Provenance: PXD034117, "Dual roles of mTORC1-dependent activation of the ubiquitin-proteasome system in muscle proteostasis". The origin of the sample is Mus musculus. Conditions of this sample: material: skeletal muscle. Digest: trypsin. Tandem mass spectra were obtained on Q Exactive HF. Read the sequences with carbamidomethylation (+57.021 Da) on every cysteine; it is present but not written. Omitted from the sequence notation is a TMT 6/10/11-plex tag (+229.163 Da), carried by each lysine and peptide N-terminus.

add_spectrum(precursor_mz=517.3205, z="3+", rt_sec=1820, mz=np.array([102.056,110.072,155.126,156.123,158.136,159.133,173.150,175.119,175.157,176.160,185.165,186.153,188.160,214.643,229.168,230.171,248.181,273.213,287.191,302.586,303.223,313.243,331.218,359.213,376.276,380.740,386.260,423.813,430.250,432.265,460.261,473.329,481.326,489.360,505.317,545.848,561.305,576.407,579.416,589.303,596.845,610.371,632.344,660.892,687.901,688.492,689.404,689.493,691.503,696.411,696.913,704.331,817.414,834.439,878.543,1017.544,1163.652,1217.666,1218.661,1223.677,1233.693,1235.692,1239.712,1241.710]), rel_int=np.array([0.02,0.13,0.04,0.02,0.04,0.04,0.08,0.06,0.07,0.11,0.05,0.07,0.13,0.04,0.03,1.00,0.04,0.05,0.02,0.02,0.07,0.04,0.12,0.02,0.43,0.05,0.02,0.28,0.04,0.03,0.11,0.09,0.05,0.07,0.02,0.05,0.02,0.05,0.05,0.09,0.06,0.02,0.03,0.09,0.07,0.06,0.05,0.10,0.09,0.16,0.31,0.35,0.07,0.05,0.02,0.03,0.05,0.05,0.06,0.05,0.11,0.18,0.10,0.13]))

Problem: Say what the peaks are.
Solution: y1 +K (376.276) | y3(2+) +LK (423.813) | y4(2+) +D (481.326) | y5(2+) +E (545.848) | y6(2+) +E (610.371) | b1 +T (331.218) | b2 +E (460.261) | b3 +E (589.303) | b4 +D (704.331) | b5 +L (817.414) | a1 (303.223) | a2 (432.265) | a3 (561.305) | immonium E (102.056) | intact tag (230.171)

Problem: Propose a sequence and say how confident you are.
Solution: TEEDLKK
Confidence: 0.98